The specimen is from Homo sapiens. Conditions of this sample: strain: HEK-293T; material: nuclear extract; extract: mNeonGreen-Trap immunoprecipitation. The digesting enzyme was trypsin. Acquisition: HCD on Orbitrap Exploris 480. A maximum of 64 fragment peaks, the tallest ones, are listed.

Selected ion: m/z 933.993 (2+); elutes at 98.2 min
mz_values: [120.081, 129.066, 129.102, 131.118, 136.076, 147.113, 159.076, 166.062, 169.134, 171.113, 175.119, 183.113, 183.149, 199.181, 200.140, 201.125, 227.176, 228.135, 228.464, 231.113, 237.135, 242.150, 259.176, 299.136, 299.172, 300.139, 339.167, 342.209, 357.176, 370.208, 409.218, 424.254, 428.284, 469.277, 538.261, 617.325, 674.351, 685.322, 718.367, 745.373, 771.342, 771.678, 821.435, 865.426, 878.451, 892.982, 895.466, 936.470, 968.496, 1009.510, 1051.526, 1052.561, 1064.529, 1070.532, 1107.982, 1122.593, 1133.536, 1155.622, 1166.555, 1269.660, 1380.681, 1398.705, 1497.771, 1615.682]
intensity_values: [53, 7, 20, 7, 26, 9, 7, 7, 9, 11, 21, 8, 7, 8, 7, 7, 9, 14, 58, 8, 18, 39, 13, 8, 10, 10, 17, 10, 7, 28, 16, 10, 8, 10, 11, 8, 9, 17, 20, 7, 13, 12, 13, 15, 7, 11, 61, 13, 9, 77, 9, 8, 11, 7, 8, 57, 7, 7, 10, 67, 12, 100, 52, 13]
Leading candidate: AGLQVEFINPIFEFSR 0.99
Mods: none | Calculated monoisotopic mass: 1865.9676 Da | Share of listed intensity explained: 57% | Backbone bonds with an ion: 11 of 15 | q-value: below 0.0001 | Measured neutral mass: 1865.971 Da
Marked peaks:
  120.081 F immonium
  129.066 b2
  171.113 internal-GL
  175.119 y1
  200.140 internal-QV-CO
  228.135 internal-QV
  242.150 b3
  299.172 internal-GLQ
  339.167 internal-QVE-H2O
  357.176 internal-QVE
  370.208 b4
  409.218 y3
  469.277 b5
  538.261 y4
  895.466 y7
  1009.510 y8
  1122.593 y9
  1269.660 y10
  1380.681 y11-H2O
  1398.705 y11
  1497.771 y12